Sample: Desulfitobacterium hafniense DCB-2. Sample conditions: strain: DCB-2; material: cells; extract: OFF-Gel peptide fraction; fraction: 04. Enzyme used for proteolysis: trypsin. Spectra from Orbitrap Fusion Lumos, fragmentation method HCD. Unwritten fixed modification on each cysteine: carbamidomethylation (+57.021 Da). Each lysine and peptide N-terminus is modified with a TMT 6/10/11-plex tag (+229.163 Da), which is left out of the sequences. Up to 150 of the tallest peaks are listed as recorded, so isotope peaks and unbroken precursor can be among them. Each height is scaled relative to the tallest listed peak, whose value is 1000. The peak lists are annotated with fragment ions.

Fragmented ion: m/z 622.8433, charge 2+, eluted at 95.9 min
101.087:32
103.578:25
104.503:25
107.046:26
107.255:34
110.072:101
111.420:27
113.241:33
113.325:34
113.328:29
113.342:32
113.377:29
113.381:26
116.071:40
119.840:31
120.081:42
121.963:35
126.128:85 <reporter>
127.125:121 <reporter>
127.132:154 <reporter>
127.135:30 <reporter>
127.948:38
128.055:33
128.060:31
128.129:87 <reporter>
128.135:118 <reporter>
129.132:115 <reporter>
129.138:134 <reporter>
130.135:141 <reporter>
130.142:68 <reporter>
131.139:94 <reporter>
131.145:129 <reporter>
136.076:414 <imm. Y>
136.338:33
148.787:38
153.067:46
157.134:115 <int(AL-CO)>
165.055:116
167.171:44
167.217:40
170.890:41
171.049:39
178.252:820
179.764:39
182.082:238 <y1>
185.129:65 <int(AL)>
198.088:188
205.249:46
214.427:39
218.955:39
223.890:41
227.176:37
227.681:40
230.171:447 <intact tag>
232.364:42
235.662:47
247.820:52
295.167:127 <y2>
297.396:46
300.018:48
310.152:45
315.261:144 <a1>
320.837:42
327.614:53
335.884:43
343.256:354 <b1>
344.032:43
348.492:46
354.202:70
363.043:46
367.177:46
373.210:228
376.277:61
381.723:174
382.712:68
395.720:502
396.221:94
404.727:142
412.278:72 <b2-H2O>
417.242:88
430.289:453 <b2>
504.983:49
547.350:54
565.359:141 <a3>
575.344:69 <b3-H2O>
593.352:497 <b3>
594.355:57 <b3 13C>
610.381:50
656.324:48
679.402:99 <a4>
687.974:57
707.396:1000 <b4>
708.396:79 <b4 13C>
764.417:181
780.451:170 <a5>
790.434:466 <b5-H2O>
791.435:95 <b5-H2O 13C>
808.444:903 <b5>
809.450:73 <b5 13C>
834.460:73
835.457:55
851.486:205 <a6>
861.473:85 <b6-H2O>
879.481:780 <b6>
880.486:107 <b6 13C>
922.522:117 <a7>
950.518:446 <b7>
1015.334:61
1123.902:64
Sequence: ISYNTAALY
Probability correct: 0.99
Mods: only the fixed ones
Calculated monoisotopic mass: 1243.6651 Da
Error: +5.5 ppm
Cleavages seen: 8 of 8
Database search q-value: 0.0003
Protein: Putative aminopeptidase (Dhaf_2391, B8FTI6)
Protein's organism: Desulfitobacterium hafniense
Neutral mass: 1243.672 Da
Cleavage: one end was not made by the enzyme
Order not fixed by the main ion series: none